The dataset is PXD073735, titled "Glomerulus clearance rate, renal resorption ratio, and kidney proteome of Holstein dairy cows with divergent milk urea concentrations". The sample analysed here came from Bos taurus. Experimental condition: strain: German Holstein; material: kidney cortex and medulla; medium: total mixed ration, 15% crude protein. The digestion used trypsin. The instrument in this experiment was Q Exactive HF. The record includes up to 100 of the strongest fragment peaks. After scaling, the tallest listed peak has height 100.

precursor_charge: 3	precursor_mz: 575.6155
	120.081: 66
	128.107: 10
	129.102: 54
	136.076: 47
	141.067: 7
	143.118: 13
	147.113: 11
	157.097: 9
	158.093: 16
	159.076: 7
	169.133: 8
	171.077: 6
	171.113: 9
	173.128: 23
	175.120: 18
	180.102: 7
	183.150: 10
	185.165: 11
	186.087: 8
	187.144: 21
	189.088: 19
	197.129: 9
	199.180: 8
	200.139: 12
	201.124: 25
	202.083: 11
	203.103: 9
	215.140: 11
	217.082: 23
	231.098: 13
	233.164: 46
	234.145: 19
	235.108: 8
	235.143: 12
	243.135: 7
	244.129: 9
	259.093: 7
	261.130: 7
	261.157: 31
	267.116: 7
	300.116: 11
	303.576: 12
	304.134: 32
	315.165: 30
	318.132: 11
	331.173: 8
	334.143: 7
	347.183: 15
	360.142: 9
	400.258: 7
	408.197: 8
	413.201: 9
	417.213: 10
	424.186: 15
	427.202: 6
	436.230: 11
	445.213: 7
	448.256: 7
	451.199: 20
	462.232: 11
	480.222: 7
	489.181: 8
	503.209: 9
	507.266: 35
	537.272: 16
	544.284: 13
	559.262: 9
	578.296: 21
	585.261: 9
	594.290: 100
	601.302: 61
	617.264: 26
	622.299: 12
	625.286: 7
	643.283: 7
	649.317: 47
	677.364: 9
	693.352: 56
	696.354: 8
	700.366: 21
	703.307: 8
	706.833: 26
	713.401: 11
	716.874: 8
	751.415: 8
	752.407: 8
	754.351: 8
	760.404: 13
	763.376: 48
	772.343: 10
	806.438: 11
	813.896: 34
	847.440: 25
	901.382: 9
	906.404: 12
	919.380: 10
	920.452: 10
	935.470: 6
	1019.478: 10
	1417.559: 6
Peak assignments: y1 +K (147.11), y2 +N (261.16), y3 +M(diox) (424.19), y4 +L (537.27), y5 +G (594.29), y6 +V (693.35), y6 2+ (347.18), y7 +L (806.44), y8 +E (935.47), b2 +SE (217.08), b3 +T (318.13), b8 (919.38), y1-H2O (129.10), y2-NH3 (244.13), b3-H2O (300.12), b4-H2O (413.20), b6-H2O (643.28), b7-H2O (772.34), b8-H2O (901.38), a2 (189.09), int(GLM(diox)) (334.14), int(TEE) (360.14), int(TEEE) (489.18)
Potential peptides:
1) SETITEEELVGLM(diox)NK: probable, 90%
Mods: dioxidation on M13
Error: +3.5 ppm
Intensity explained: 27%
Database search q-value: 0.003
Measured neutral mass: 1723.825 Da
Order not fixed by the main ion series: S1-E2, I4-E7